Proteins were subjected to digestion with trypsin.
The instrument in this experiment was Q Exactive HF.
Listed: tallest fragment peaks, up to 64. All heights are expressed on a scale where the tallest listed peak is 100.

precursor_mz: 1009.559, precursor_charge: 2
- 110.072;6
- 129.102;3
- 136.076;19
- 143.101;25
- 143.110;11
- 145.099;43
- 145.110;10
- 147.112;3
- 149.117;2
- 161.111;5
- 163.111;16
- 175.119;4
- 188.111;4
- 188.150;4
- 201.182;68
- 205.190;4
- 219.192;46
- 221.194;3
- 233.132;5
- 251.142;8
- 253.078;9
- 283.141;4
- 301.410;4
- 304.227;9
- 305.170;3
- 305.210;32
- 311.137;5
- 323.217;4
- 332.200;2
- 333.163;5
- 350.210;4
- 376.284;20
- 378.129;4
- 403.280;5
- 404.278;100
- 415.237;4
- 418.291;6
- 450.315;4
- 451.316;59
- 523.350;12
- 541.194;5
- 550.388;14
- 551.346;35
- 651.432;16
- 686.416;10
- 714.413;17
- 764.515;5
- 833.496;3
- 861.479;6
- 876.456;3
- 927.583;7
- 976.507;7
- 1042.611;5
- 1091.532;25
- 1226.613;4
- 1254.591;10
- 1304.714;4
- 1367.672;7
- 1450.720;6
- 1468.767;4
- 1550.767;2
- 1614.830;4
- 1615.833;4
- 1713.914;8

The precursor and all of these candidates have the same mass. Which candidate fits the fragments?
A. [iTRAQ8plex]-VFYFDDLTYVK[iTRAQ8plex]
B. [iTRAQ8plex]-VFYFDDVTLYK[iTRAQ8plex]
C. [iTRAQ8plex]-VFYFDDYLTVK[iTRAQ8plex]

Pick C, [iTRAQ8plex]-VFYFDDYLTVK[iTRAQ8plex].

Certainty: 0.99
Peak annotations: 136.08 is Imm-Y, 283.14 is internal FY-CO, 305.21 is intact tag, 311.14 is internal FY, 376.28 is a1, 378.13 is internal FDD, 404.28 is b1, 451.32 is y1, 523.35 is a2, 541.19 is internal YFDD, 550.39 is y2, 551.35 is b2, 651.43 is y3, 686.42 is a3, 714.41 is b3, 764.52 is y4, 861.48 is b4, 927.58 is y5, 976.51 is b5, 1042.61 is y6, 1091.53 is b6, 1254.59 is b7, 1304.71 is y8, 1367.67 is b8, 1450.72 is b9-H2O, 1614.83 is y10, 1615.83 is y10 M+1